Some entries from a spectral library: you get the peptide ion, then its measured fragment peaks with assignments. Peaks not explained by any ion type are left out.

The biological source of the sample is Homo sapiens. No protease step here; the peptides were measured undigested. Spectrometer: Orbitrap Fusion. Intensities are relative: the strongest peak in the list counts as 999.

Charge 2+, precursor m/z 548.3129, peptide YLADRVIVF
120.081	183	imm. F
136.076	379	imm. Y
166.086	193	y1+
249.160	382	a2+
619.319	148	b5+
718.390	227	b6+
748.439	77	y6+
803.477	316	a7+
819.473	999	y7+
831.471	575	b7+
902.547	155	a8+
930.538	206	b8+
932.560	101	y8+
Est. probability: 99%

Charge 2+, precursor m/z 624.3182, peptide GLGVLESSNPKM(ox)
129.101	451	internal-GV-CO
143.117	320	a2+
157.097	51	internal-GV
166.053	91	y1+
171.112	186	b2+
215.138	48	internal-LE-CO
228.134	576	b3+
243.134	53	internal-LE
270.181	64	internal-LGV
294.147	74	y2+
299.207	446	a4+
327.202	290	b4+
391.200	866	y3+
441.243	57	y4-CH4SO+
505.242	90	y4+
592.276	99	y5+
615.310	219	prec-H2O++
679.306	546	y6+
744.352	352	y7-CH4SO+
790.336	145	y7-H2O+
808.350	606	y7+
839.420	60	b9-H2O+
857.434	786	b9+
903.419	85	y8-H2O+
921.432	999	y8+
1013.523	277	y10-CH4SO+
1077.519	185	y10+
Est. probability: 99%

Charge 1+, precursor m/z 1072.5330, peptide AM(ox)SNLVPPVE
169.133	18	internal-VP-CO
195.112	15	internal-PP
197.128	62	internal-VP
202.082	14	internal-SN
219.079	32	b2+
235.074	12	internal-M(ox)S
247.128	12	y2+
294.180	61	internal-VPP
315.166	18	internal-SNL
344.180	145	y3+
349.117	19	internal-M(ox)SN
420.154	23	b4+
423.223	17	y4-H2O+
441.233	999	y4+
462.199	33	internal-M(ox)SNL
469.239	21	b5-CH4SO+
505.242	34	a5+
515.226	14	b5-H2O+
516.212	11	b5-NH3+
533.237	68	b5+
568.308	38	b6-CH4SO+
614.295	17	b6-H2O+
615.277	12	b6-NH3+
632.305	18	b6+
Est. probability: 99%